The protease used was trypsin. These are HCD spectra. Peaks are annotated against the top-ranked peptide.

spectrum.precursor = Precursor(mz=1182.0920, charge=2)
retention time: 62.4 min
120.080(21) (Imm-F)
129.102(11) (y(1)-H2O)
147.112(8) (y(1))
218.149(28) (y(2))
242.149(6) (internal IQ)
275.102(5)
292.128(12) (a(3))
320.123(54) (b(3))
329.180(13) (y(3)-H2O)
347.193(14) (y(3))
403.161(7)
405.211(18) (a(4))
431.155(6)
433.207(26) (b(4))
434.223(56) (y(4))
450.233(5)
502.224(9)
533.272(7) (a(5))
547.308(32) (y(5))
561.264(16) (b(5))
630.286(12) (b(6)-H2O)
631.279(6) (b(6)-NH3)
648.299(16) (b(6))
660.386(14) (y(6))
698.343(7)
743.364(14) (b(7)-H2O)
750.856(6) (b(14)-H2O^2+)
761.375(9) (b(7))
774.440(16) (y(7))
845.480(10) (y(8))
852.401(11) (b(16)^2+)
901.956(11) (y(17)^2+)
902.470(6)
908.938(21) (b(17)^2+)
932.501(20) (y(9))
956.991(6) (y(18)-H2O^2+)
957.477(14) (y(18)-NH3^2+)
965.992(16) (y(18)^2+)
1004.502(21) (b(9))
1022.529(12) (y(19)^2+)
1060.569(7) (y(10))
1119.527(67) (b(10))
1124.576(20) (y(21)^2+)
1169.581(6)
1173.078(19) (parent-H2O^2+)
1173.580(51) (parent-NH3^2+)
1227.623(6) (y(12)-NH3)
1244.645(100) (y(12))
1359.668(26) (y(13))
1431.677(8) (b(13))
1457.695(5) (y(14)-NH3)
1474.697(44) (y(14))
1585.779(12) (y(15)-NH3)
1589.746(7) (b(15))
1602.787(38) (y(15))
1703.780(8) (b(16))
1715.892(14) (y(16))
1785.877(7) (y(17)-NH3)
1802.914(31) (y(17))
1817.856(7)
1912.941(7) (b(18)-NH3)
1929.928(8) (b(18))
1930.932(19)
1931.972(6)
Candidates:
1. N[Deamidated]GFIQSLKDDPSQSANLLSEAK - 0.99
Modified residues: deamidation on N1
Order not fixed by the main ion series: G2-F3, P11-S12